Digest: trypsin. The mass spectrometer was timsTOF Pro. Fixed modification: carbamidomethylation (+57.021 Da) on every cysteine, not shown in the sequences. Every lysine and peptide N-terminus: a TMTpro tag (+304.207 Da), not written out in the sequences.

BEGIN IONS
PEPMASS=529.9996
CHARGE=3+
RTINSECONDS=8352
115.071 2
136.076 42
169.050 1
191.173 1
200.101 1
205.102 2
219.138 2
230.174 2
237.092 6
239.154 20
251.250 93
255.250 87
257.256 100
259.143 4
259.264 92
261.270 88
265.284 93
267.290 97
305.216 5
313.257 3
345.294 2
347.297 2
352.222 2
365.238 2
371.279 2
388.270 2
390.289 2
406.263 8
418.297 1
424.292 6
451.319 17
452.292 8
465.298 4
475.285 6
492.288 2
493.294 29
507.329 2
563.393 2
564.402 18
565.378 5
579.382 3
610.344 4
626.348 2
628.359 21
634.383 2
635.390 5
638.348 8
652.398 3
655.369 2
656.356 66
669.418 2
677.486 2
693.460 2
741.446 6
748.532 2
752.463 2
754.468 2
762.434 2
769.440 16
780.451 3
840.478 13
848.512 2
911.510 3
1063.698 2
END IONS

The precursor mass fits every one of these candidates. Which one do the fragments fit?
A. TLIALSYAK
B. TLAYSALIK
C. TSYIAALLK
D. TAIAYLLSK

The answer is C, TSYIAALLK. Match counts for b and y ions: 2 for A, 7 for B, 9 for C and 2 for D.

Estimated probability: 0.99
Assigned peaks: b3 656.356, immonium Y 136.076, b2 493.294, a3 628.359, y2 564.402, y1 451.319, b4 769.440, b5 840.478, b1 406.263, b3-H2O 638.348, b2-H2O 475.285, a4 741.446, cleaved tag 305.216, a2 465.298, b6 911.510, y3 677.486